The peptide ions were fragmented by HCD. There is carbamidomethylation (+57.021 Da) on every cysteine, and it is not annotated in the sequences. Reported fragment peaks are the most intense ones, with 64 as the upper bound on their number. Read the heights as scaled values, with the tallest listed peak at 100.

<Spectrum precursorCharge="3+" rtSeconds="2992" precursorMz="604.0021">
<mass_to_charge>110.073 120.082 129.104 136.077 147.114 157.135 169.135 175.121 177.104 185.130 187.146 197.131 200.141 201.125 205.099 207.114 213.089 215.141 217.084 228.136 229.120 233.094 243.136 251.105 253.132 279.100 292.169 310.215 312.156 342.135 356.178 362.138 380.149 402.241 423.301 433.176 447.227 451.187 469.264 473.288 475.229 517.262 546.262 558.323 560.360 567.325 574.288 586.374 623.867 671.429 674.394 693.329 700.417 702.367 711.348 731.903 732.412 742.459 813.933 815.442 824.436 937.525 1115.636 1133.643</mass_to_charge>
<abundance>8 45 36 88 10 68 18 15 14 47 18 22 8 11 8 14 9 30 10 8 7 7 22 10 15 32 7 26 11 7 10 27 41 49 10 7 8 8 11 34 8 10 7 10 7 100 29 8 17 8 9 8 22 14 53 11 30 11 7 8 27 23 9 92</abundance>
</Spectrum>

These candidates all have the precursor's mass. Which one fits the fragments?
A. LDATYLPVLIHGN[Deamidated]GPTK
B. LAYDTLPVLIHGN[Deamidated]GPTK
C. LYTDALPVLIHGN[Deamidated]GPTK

Option B. Compare the matched b and y ions: 13 for A, 15 for B and 12 for C.

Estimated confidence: very high, 99%
Fragment assignments: 110.073 = Imm-H, 129.104 = y1-18, 136.077 = Imm-Y, 147.114 = y1, 157.135 = a2, 169.135 = internal PV-28, 185.130 = b2, 187.146 = internal TL-28, 197.131 = internal PV, 215.141 = internal TL, 217.084 = internal DT, 251.105 = internal YD-28, 279.100 = internal YD, 310.215 = internal LPV, 356.178 = y7^2+, 362.138 = internal YDT-18, 380.149 = internal YDT, 402.241 = y4, 423.301 = internal LPVL, 451.187 = internal AYDT, 469.264 = y9^2+, 517.262 = y5, 546.262 = b5-18, 558.323 = y11-18^2+, 560.360 = internal PVLIH, 567.325 = y11^2+, 574.288 = y6, 623.867 = y12^2+, 674.394 = y13^2+, 711.348 = y7, 731.903 = y14^2+, 824.436 = y8, 937.525 = y9, 1115.636 = y11-18, 1133.643 = y11